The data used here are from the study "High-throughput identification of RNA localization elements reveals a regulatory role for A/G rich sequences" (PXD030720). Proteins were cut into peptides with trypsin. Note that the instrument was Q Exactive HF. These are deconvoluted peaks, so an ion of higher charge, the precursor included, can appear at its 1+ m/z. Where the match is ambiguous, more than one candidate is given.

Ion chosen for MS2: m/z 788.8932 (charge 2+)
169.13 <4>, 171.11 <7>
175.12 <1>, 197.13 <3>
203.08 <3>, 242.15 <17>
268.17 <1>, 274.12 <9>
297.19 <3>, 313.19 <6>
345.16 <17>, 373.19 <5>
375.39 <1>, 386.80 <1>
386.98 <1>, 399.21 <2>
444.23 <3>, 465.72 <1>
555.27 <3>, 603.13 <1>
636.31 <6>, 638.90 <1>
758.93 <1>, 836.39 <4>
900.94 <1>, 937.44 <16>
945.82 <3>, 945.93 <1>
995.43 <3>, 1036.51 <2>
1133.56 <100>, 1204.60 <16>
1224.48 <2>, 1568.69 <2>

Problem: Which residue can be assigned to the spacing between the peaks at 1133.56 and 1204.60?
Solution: The match is alanine (A): gap 71.04, residue mass 71.04.

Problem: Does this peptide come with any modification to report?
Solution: None.

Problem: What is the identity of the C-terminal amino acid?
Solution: Arginine, symbol R.

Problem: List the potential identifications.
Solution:
1. VAAMAPVTAEGFQER, firm

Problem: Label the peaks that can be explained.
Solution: 175.12 y1 | 636.31 y5 | 836.39 y7 | 937.44 y8 | 1036.51 y9 | 1133.56 y10 | 1204.60 y11 | 171.11 b2 | 242.15 b3 | 373.19 b4 | 444.23 b5 | 169.13 int. PV-CO | 197.13 int. PV | 203.08 int. AM | 268.17 int. APV | 274.12 int. AAM | 345.16 int. AAMA | 399.21 int. MAPV

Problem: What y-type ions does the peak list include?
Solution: y1, y5, y7, y8, y9, y10 and y11.

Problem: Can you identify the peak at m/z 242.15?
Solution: At m/z 242.15 the ion is b3, which denotes the first 3 residues (VAA), charge 1+.

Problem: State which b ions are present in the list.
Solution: b2, b3, b4 and b5.